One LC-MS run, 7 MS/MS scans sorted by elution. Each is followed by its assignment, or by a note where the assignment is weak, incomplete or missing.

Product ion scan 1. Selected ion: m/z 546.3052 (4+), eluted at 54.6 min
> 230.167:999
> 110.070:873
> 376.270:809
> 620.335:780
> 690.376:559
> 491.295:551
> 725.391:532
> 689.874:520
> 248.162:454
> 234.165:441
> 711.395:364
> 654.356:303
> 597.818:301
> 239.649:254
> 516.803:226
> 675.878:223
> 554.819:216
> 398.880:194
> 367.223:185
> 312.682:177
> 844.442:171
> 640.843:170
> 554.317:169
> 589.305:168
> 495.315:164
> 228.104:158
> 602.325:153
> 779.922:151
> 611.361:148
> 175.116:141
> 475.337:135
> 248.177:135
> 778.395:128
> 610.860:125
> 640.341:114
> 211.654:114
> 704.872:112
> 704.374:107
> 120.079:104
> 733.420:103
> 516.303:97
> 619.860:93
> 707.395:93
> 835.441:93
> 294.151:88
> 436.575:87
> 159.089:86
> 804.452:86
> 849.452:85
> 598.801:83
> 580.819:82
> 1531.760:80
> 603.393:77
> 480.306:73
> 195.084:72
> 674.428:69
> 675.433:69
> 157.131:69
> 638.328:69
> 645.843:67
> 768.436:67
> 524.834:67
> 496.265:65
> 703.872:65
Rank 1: K(tmt)HEGLERDLAALEDK(tmt)
Assignment confidence: leaning, 80%
Not ruled out: (tmt)-KHEGLERDLAALEDK(tmt), doubtful, 15%
From protein: Spectrin alpha chain, non-erythrocytic 1 (Sptan1, P16546)
Fragment annotation under the best match:
> 230.167:999 [cleaved tag]
> 110.070:873 [immonium H]
> 376.270:809 [y1]
> 620.335:780 [y3]
> 690.376:559 [b10++ isotope]
> 491.295:551 [y2]
> 725.391:532 [b11++]
> 689.874:520 [b10++]
> 248.162:454 [b2++]
> 234.165:441 [?]
> 711.395:364 [?]
> 654.356:303 [b9++]
> 597.818:301 [b8++]
> 239.649:254 [b2-NH3++]
> 516.803:226 [?]
> 675.878:223 [?]
> 554.819:216 [?]
> 398.880:194 [b8+++]
> 367.223:185 [?]
> 312.682:177 [b3++]
> 844.442:171 [y13++]
> 640.843:170 [?]
> 554.317:169 [?]
> 589.305:168 [b8-NH3++]
> 495.315:164 [b2]
> 228.104:158 [?]
> 602.325:153 [y3-H2O]
> 779.922:151 [y12++]
> 611.361:148 [?]
> 175.116:141 [?]
> 475.337:135 [?]
> 248.177:135 [?]
> 778.395:128 [?]
> 610.860:125 [?]
> 640.341:114 [?]
> 211.654:114 [?]
> 704.872:112 [?]
> 704.374:107 [?]
> 120.079:104 [?]
> 733.420:103 [y4]
> 516.303:97 [?]
> 619.860:93 [?]
> 707.395:93 [?]
> 835.441:93 [y13-H2O++]
> 294.151:88 [?]
> 436.575:87 [b9+++]
> 159.089:86 [?]
> 804.452:86 [y5]
> 849.452:85 [?]
> 598.801:83 [?]
> 580.819:82 [?]
> 1531.760:80 [?]
> 603.393:77 [?]
> 480.306:73 [?]
> 195.084:72 [?]
> 674.428:69 [?]
> 675.433:69 [?]
> 157.131:69 [?]
> 638.328:69 [?]
> 645.843:67 [b9-NH3++]
> 768.436:67 [?]
> 524.834:67 [?]
> 496.265:65 [?]
> 703.872:65 [?]

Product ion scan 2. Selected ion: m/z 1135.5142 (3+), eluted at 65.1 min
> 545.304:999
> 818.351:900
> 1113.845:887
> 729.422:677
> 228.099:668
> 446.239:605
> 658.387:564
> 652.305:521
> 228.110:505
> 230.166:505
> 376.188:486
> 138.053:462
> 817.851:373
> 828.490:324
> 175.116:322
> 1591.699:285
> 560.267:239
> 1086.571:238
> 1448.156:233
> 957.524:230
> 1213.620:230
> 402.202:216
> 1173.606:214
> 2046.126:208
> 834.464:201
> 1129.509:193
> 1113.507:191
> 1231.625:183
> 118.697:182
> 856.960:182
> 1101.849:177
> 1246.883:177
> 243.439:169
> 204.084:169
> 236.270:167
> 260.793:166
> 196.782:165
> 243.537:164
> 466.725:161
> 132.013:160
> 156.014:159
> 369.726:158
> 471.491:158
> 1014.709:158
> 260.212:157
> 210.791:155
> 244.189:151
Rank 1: (tmt)-SEVIAVEESGPVYDSEDELEESRGTM(ox)GSR isolated at M+2
Assignment confidence: fairly confident, 85%
Not ruled out: something unlisted, doubtful, 15%
Elemental formula: C137[13C]4H225N36[15N]O58S
From protein: Capping protein inhibiting regulator of actin like (Cracdl, E9Q3M9)
Order not fixed by the main ion series: S1-E2, G10-S28
Fragment annotation:
> 545.304:999 [b3]
> 818.351:900 [?]
> 1113.845:887 [p-CH4SO+++ isotope]
> 729.422:677 [b5]
> 228.099:668 [?]
> 446.239:605 [b2]
> 658.387:564 [b4]
> 652.305:521 [?]
> 228.110:505 [?]
> 230.166:505 [cleaved tag]
> 376.188:486 [?]
> 138.053:462 [?]
> 817.851:373 [?]
> 828.490:324 [b6]
> 175.116:322 [y1]
> 1591.699:285 [?]
> 560.267:239 [y6-CH4SO]
> 1086.571:238 [b8]
> 1448.156:233 [?]
> 957.524:230 [b7]
> 1213.620:230 [?]
> 402.202:216 [y4-CH4SO]
> 1173.606:214 [b9]
> 2046.126:208 [?]
> 834.464:201 [?]
> 1129.509:193 [?]
> 1113.507:191 [p-CH4SO+++]
> 1231.625:183 [?]
> 118.697:182 [?]
> 856.960:182 [?]
> 1101.849:177 [?]
> 1246.883:177 [?]
> 243.439:169 [?]
> 204.084:169 [?]
> 236.270:167 [?]
> 260.793:166 [?]
> 196.782:165 [?]
> 243.537:164 [?]
> 466.725:161 [?]
> 132.013:160 [?]
> 156.014:159 [?]
> 369.726:158 [?]
> 471.491:158 [?]
> 1014.709:158 [?]
> 260.212:157 [?]
> 210.791:155 [?]
> 244.189:151 [?]

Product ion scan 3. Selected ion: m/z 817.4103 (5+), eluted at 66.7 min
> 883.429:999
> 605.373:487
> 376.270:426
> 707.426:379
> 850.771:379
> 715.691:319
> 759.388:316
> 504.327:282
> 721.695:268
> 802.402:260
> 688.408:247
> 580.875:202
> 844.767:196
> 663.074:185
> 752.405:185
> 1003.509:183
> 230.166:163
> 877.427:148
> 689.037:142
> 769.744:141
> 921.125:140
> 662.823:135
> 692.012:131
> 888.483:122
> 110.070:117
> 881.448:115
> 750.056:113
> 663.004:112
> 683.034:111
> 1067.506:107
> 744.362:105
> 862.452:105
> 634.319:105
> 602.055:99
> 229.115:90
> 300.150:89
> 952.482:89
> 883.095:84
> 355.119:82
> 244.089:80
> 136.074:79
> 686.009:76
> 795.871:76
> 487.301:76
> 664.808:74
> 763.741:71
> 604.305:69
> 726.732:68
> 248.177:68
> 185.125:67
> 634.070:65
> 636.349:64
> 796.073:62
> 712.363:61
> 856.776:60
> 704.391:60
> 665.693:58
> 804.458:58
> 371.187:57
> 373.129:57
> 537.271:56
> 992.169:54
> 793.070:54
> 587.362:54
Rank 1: (tmt)-K(tmt)K(tmt)SEPSS(ph)PDHGSSAIEQDLAALDAEM(ox)TQK(tmt)
Assignment confidence: fairly confident, 85%
Not ruled out: (tmt)-K(tmt)K(tmt)SEPS(ph)SPDHGSSAIEQDLAALDAEM(ox)TQK(tmt), doubtful, 10%
Elemental formula: C159[13C]16H289N40[15N]4O62PS
Precursor error: -13.2 ppm
Order not fixed by the main ion series: K1-E4, P5-D9, H10-A14, Q17-D18, A20-L22
Fragment annotation under the best match:
> 883.429:999 [b18+++]
> 605.373:487 [y3]
> 376.270:426 [y1]
> 707.426:379 [b7-H3PO4++]
> 850.771:379 [?]
> 715.691:319 [?]
> 759.388:316 [b15+++]
> 504.327:282 [y2]
> 721.695:268 [b14+++]
> 802.402:260 [b16+++]
> 688.408:247 [y4-CH4SO]
> 580.875:202 [b4++]
> 844.767:196 [?]
> 663.074:185 [?]
> 752.405:185 [y4]
> 1003.509:183 [y7-CH4SO]
> 230.166:163 [cleaved tag]
> 877.427:148 [?]
> 689.037:142 [?]
> 769.744:141 [?]
> 921.125:140 [b19+++]
> 662.823:135 [?]
> 692.012:131 [?]
> 888.483:122 [y6-CH4SO]
> 110.070:117 [immonium H]
> 881.448:115 [y5]
> 750.056:113 [?]
> 663.004:112 [?]
> 683.034:111 [?]
> 1067.506:107 [y7]
> 744.362:105 [?]
> 862.452:105 [b9++]
> 634.319:105 [?]
> 602.055:99 [?]
> 229.115:90 [int. DL]
> 300.150:89 [int. DLA]
> 952.482:89 [y6]
> 883.095:84 [?]
> 355.119:82 [int. EQD-H2O]
> 244.089:80 [int. QD]
> 136.074:79 [?]
> 686.009:76 [?]
> 795.871:76 [?]
> 487.301:76 [y2-NH3]
> 664.808:74 [?]
> 763.741:71 [?]
> 604.305:69 [?]
> 726.732:68 [?]
> 248.177:68 [?]
> 185.125:67 [int. AI]
> 634.070:65 [?]
> 636.349:64 [?]
> 796.073:62 [?]
> 712.363:61 [?]
> 856.776:60 [?]
> 704.391:60 [?]
> 665.693:58 [?]
> 804.458:58 [?]
> 371.187:57 [int. IEQ]
> 373.129:57 [int. EQD]
> 537.271:56 [?]
> 992.169:54 [?]
> 793.070:54 [?]
> 587.362:54 [y3-H2O]

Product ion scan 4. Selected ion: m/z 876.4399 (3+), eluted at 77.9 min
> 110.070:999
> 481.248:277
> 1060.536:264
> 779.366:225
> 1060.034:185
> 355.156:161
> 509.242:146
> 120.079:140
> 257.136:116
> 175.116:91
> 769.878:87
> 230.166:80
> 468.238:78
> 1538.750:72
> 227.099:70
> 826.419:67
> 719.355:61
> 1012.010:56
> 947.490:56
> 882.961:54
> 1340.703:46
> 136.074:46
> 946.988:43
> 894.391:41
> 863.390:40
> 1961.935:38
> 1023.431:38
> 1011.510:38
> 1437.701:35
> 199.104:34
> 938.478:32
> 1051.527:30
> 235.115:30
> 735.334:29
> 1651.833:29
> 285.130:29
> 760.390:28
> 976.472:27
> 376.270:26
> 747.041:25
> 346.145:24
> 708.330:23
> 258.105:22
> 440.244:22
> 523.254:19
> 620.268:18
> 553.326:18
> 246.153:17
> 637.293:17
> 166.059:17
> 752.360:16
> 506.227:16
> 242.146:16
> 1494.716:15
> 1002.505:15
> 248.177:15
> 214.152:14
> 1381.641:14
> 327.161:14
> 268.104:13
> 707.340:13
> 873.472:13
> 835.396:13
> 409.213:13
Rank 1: no peptide assigned

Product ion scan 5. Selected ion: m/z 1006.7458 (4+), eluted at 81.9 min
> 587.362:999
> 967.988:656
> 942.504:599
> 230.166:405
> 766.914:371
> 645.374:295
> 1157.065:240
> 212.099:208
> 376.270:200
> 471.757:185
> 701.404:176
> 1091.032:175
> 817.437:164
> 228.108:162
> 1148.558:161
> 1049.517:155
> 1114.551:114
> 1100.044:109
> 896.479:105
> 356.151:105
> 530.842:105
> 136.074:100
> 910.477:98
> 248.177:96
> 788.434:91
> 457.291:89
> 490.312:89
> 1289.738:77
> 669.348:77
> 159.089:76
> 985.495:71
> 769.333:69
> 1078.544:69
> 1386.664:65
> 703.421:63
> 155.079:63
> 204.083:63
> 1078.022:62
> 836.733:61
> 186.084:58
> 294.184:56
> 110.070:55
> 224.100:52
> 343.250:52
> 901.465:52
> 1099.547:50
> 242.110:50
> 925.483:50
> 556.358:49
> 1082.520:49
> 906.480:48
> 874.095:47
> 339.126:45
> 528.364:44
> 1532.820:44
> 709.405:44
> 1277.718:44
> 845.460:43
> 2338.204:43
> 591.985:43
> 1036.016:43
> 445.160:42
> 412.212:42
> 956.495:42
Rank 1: (tmt)-LNVFK(tmt)NDQDTWDYTNPNLSGQGDPGSNPNK(tmt) isolated at M+1
Assignment confidence: fairly confident, 95%
Elemental formula: C167[13C]12H271N44[15N]3O58
From protein: Heterogeneous nuclear ribonucleoprotein L (Hnrnpl, Q8R081)
Order not fixed by the main ion series: N6-D7, P16-L18, S19-Q21, G22-D23
Fragment annotation:
> 587.362:999 [y3]
> 967.988:656 [b12++]
> 942.504:599 [y7]
> 230.166:405 [cleaved tag]
> 766.914:371 [b9++]
> 645.374:295 [b7++]
> 1157.065:240 [b15++]
> 212.099:208 [int. NP]
> 376.270:200 [y1]
> 471.757:185 [y7++]
> 701.404:176 [y4]
> 1091.032:175 [b14-H2O++]
> 817.437:164 [b10++]
> 228.108:162 [?]
> 1148.558:161 [b15-NH3++]
> 1049.517:155 [b13++]
> 1114.551:114 [y9]
> 1100.044:109 [b14++]
> 896.479:105 [?]
> 356.151:105 [int. PGSN]
> 530.842:105 [b5++]
> 136.074:100 [immonium Y]
> 910.477:98 [b11++]
> 248.177:96 [?]
> 788.434:91 [y5]
> 457.291:89 [b2]
> 490.312:89 [y2]
> 1289.738:77 [b7]
> 669.348:77 [?]
> 159.089:76 [immonium W]
> 985.495:71 [?]
> 769.333:69 [?]
> 1078.544:69 [?]
> 1386.664:65 [y12]
> 703.421:63 [b4]
> 155.079:63 [int. PG]
> 204.083:63 [?]
> 1078.022:62 [?]
> 836.733:61 [?]
> 186.084:58 [int. GQ]
> 294.184:56 [y3++]
> 110.070:55 [?]
> 224.100:52 [int. PGS-H2O]
> 343.250:52 [b1]
> 901.465:52 [b11-H2O++]
> 1099.547:50 [?]
> 242.110:50 [int. PGS]
> 925.483:50 [y7-NH3]
> 556.358:49 [b3]
> 1082.520:49 [?]
> 906.480:48 [?]
> 874.095:47 [?]
> 339.126:45 [?]
> 528.364:44 [a3]
> 1532.820:44 [b9]
> 709.405:44 [b8++]
> 1277.718:44 [?]
> 845.460:43 [y6]
> 2338.204:43 [?]
> 591.985:43 [?]
> 1036.016:43 [?]
> 445.160:42 [?]
> 412.212:42 [int. PNLS]
> 956.495:42 [?]

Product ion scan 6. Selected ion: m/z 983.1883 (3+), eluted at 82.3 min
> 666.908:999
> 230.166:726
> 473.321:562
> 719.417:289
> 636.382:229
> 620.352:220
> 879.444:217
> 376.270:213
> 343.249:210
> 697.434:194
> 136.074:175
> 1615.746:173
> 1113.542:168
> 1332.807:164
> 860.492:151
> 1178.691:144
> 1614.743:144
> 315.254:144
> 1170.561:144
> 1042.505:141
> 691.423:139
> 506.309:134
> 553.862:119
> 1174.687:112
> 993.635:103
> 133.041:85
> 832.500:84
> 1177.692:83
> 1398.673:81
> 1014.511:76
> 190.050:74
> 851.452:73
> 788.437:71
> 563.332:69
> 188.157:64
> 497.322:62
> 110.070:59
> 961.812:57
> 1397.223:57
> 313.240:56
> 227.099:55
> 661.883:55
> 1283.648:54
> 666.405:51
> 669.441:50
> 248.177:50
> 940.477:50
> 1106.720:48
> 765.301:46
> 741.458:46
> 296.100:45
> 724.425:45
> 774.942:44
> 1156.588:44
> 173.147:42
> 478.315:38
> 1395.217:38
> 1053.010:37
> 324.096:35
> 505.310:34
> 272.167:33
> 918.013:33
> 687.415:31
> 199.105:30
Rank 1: (tmt)-LYGGVC(cam)YAGIDTDPELK(tmt)YPK(tmt) isolated at M+1
Assignment confidence: confident, 99%
Elemental formula: C127[13C]12H215N26[15N]3O38S
Order not fixed by the main ion series: P14-E15
Fragment annotation:
> 666.908:999 [y7++]
> 230.166:726 [cleaved tag]
> 473.321:562 [y2]
> 719.417:289 [b5]
> 636.382:229 [y3]
> 620.352:220 [b4]
> 879.444:217 [b6]
> 376.270:213 [y1]
> 343.249:210 [b1]
> 697.434:194 [int. PELK(tmt)]
> 136.074:175 [immonium Y]
> 1615.746:173 [b13 isotope]
> 1113.542:168 [b8]
> 1332.807:164 [y7]
> 860.492:151 [int. PELK(tmt)Y]
> 1178.691:144 [?]
> 1614.743:144 [b13]
> 315.254:144 [a1]
> 1170.561:144 [b9]
> 1042.505:141 [b7]
> 691.423:139 [a5]
> 506.309:134 [b2]
> 553.862:119 [y5++]
> 1174.687:112 [?]
> 993.635:103 [y4]
> 133.041:85 [immonium C(cam)]
> 832.500:84 [?]
> 1177.692:83 [?]
> 1398.673:81 [b11]
> 1014.511:76 [a7]
> 190.050:74 [?]
> 851.452:73 [a6]
> 788.437:71 [?]
> 563.332:69 [b3]
> 188.157:64 [?]
> 497.322:62 [y4++]
> 110.070:59 [?]
> 961.812:57 [?]
> 1397.223:57 [?]
> 313.240:56 [?]
> 227.099:55 [int. PE]
> 661.883:55 [?]
> 1283.648:54 [b10]
> 666.405:51 [?]
> 669.441:50 [?]
> 248.177:50 [?]
> 940.477:50 [?]
> 1106.720:48 [y5]
> 765.301:46 [?]
> 741.458:46 [?]
> 296.100:45 [int. C(cam)Y-CO]
> 724.425:45 [y8++]
> 774.942:44 [y9++]
> 1156.588:44 [?]
> 173.147:42 [?]
> 478.315:38 [a2]
> 1395.217:38 [?]
> 1053.010:37 [?]
> 324.096:35 [int. C(cam)Y]
> 505.310:34 [?]
> 272.167:33 [?]
> 918.013:33 [?]
> 687.415:31 [?]
> 199.105:30 [int. PE-CO]

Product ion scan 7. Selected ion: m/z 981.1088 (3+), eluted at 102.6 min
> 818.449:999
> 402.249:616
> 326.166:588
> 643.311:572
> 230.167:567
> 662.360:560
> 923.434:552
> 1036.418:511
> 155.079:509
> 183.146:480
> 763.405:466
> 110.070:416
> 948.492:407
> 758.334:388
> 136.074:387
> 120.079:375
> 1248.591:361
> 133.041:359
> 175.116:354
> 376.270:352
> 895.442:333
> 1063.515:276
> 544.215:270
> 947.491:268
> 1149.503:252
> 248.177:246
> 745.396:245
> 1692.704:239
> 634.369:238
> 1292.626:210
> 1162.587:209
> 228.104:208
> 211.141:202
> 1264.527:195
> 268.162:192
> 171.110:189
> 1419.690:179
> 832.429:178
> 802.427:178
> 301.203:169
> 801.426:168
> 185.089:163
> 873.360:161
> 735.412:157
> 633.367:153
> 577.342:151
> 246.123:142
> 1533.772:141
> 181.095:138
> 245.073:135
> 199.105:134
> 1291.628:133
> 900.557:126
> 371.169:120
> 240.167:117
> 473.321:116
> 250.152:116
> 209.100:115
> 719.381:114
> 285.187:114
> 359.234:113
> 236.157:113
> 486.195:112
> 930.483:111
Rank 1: (tmt)-ATPYTC(cam)PLDPTTEDIYDDSFFSR isolated at M+1
Assignment confidence: confident, 99%
Elemental formula: C128[13C]4H191N28[15N]O45S
Order not fixed by the main ion series: P3-Y4, P7-D9, P10-E13, S19-S22
Fragment annotation:
> 818.449:999 [?]
> 402.249:616 [b2]
> 326.166:588 [int. PLD]
> 643.311:572 [y5]
> 230.167:567 [cleaved tag]
> 662.360:560 [b4]
> 923.434:552 [b6]
> 1036.418:511 [y8]
> 155.079:509 [?]
> 183.146:480 [?]
> 763.405:466 [b5]
> 110.070:416 [?]
> 948.492:407 [?]
> 758.334:388 [y6]
> 136.074:387 [immonium Y]
> 120.079:375 [immonium F]
> 1248.591:361 [b9]
> 133.041:359 [immonium C(cam)]
> 175.116:354 [y1]
> 376.270:352 [?]
> 895.442:333 [a6]
> 1063.515:276 [?]
> 544.215:270 [int. PTTED]
> 947.491:268 [?]
> 1149.503:252 [y9]
> 248.177:246 [?]
> 745.396:245 [b5-H2O]
> 1692.704:239 [y14]
> 634.369:238 [a4]
> 1292.626:210 [?]
> 1162.587:209 [?]
> 228.104:208 [?]
> 211.141:202 [?]
> 1264.527:195 [y10]
> 268.162:192 [?]
> 171.110:189 [?]
> 1419.690:179 [?]
> 832.429:178 [?]
> 802.427:178 [?]
> 301.203:169 [b1]
> 801.426:168 [?]
> 185.089:163 [?]
> 873.360:161 [y7]
> 735.412:157 [a5]
> 633.367:153 [?]
> 577.342:151 [?]
> 246.123:142 [?]
> 1533.772:141 [?]
> 181.095:138 [?]
> 245.073:135 [?]
> 199.105:134 [?]
> 1291.628:133 [?]
> 900.557:126 [?]
> 371.169:120 [int. C(cam)PL]
> 240.167:117 [?]
> 473.321:116 [?]
> 250.152:116 [?]
> 209.100:115 [?]
> 719.381:114 [?]
> 285.187:114 [?]
> 359.234:113 [?]
> 236.157:113 [?]
> 486.195:112 [int. C(cam)PLD]
> 930.483:111 [?]

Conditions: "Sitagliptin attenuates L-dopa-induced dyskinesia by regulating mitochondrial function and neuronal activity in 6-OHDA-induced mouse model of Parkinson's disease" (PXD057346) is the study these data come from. Organism: Mus musculus. Sample conditions: run type: fraction series; material: striatum; mixed conditions: vehicle + L-dopa and sitagliptin + L-dopa; fraction: fraction 09. Digestion: trypsin. Spectra from Orbitrap Exploris 240, fragmentation method HCD.